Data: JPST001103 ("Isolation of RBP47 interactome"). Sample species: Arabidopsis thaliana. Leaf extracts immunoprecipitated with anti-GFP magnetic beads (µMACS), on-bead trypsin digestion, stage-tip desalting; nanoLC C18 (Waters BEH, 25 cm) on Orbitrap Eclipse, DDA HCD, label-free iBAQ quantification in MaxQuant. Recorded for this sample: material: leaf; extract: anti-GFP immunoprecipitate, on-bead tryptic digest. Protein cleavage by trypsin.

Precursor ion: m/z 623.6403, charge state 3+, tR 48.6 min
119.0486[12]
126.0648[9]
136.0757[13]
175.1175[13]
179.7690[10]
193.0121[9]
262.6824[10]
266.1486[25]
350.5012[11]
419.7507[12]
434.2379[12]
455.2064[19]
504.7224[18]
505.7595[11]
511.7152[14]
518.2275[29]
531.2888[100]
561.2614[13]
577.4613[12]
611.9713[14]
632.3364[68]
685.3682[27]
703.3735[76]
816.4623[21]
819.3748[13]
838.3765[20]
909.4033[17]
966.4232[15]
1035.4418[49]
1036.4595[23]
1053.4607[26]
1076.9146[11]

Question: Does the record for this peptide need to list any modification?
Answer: No reportable modification.

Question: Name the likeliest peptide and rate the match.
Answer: TGGLHNEEAGSLATPTSAR, probability 0.99

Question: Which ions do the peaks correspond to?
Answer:
- y1, 175.1175
- y5^2+, 266.1486
- y4, 434.2379
- b9^2+, 455.2064
- b11-H2O^2+, 518.2275
- y5, 531.2888
- y6, 632.3364
- y7-H2O, 685.3682
- y7, 703.3735
- y8, 816.4623
- b8, 838.3765
- b9, 909.4033
- b10, 966.4232
- b11-H2O, 1035.4418
- b11, 1053.4607

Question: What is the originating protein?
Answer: Ribosomal RNA-processing protein 17 (At1g11240, A0A654E8Y1), residues 2 to 20.